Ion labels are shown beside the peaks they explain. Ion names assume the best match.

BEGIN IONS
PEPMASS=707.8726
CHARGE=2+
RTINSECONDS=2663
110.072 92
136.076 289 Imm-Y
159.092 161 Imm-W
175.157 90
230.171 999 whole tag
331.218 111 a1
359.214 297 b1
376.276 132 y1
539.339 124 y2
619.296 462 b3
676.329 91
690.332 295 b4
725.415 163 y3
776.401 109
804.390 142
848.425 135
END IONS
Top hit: [+229.1629]-EMEAWYK[+229.1629]
Match confidence: 99%
Bond coverage: 5 of 6; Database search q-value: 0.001; Residues whose order the peaks leave open: M2-E3

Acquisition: The sample comes from Danio rerio. The protease used was trypsin. MS used: Q Exactive.